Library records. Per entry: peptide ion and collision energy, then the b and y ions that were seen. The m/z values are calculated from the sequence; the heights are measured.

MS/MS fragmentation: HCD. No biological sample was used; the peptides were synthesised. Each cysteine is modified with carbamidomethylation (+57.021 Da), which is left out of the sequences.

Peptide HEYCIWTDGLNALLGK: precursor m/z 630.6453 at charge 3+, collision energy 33
147.113=12 [y1]
204.134=40 [y2]
267.109=48 [b2]
295.605=6 [b4++]
317.218=40 [y3]
430.172=29 [b3]
430.302=26 [y4]
445.187=22 [b6++]
501.340=13 [y5]
590.203=85 [b4]
615.382=38 [y6]
703.287=100 [b5]
728.466=10 [y7]
730.817=7 [b12++]
785.488=39 [y8]
872.412=9 [b15++]
889.366=20 [b6]
900.515=55 [y9]
1001.563=60 [y10]
1162.462=11 [b9]
1187.642=8 [y11]

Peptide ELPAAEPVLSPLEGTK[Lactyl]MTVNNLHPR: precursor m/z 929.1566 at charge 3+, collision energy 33
175.119=24 [y1]
243.134=19 [b2]
272.172=100 [y2]
340.187=18 [b3]
409.231=33 [y3]
411.224=4 [b4]
425.238=4 [y7++]
482.261=18 [b5]
522.315=9 [y4]
611.304=10 [b6]
636.358=15 [y5]
720.375=3 [y12++]
750.401=41 [y6]
784.896=4 [y13++]
807.425=4 [b8]
849.469=33 [y7]
889.965=49 [y15++]
933.481=33 [y16++]
950.517=52 [y8]
990.023=14 [y17++]
1081.557=57 [y9]
1088.083=63 [y19++]
1104.594=5 [b11]
1132.578=5 [b21++]
1189.120=8 [b22++]
1272.168=4 [y23++]
1281.673=24 [y10]
1382.721=14 [y11]
1439.742=48 [y12]
1568.785=21 [y13]
1681.869=5 [y14]
1778.922=48 [y15]
1865.954=15 [y16]

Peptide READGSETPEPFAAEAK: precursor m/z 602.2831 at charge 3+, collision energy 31
147.113=22 [y1]
218.150=12 [y2]
286.151=8 [b2]
347.193=4 [y3]
367.198=19 [y7++]
418.230=5 [y4]
423.683=11 [b8++]
472.209=14 [b9++]
472.215=14 [b4]
480.245=7 [y9++]
489.267=18 [y5]
529.237=7 [b5]
530.769=4 [y10++]
536.731=2 [b10++]
585.257=1 [b11++]
616.269=21 [b6]
636.335=4 [y6]
733.388=100 [y7]
745.311=33 [b7]
794.350=1 [b15++]
846.359=50 [b8]
862.430=3 [y8]
959.483=30 [y9]
1072.454=2 [b10]
1276.606=1 [y12]

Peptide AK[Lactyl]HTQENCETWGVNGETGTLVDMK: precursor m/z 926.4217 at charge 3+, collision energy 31
147.113=44 [y1]
272.160=43 [b2]
278.153=100 [y2]
382.205=3 [y7++]
393.180=77 [y3]
409.219=29 [b3]
492.249=53 [y4]
510.267=18 [b4]
605.333=60 [y5]
632.316=5 [y12++]
638.326=68 [b5]
706.380=6 [y6]
763.402=54 [y7]
767.368=48 [b6]
864.450=70 [y8]
881.411=52 [b7]
892.886=3 [b15++]
948.927=2 [y17++]
993.492=12 [y9]
1007.932=4 [b17++]
1041.442=7 [b8]
1050.514=32 [y10]
1143.508=2 [b20++]
1506.726=6 [y14]
1514.633=17 [b12]

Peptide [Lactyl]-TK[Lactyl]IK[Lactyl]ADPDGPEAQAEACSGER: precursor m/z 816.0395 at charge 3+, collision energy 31
175.119=58 [y1]
181.095=4 [y3++]
304.162=8 [y2]
361.183=9 [y3]
374.192=100 [b2]
404.666=1 [y7++]
448.215=16 [y4]
487.276=65 [b3]
539.733=3 [y10++]
620.309=3 [b10++]
681.291=29 [y13++]
684.830=3 [b11++]
687.392=18 [b4]
758.429=5 [b5]
784.378=4 [b13++]
873.456=6 [b6]
970.509=3 [b7]
1085.536=2 [b8]
1142.558=3 [b9]
1361.575=7 [y13]
1439.690=2 [b12]

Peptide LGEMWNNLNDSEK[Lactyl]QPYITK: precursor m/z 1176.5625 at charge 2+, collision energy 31
147.113=10 [y1]
171.113=4 [b2]
248.160=32 [y2]
300.155=26 [b3]
361.245=34 [y3]
431.196=12 [b4]
524.308=4 [y4]
617.275=12 [b5]
621.361=100 [y5]
731.318=9 [b6]
749.419=15 [y6]
802.357=2 [b13++]
845.361=6 [b7]
949.535=7 [y7]
958.445=6 [b8]
961.468=2 [y15++]
1026.988=1 [y16++]
1072.488=4 [b9]
1078.578=5 [y8]
1103.510=6 [b18++]
1165.610=14 [y9]
1187.515=2 [b10]
1280.637=7 [y10]
1394.680=25 [y11]
1403.590=4 [b12]
1507.764=8 [y12]
1603.706=2 [b13]
1621.807=10 [y13]
1731.764=4 [b14]
1735.850=1 [y14]

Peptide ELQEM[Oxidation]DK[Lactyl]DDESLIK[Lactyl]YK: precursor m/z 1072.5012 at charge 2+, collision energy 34
147.113=29 [y1]
310.176=52 [y2]
371.193=18 [b3]
510.292=100 [y3]
623.376=31 [y4]
823.492=16 [y6]
952.535=14 [y7]
1067.562=20 [y8]
1182.589=44 [y9]
1382.705=18 [y10]
1497.732=18 [y11]

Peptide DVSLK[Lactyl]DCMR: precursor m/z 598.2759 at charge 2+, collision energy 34
175.119=100 [y1]
215.103=61 [b2]
302.135=31 [b3]
306.159=11 [y2]
415.219=8 [b4]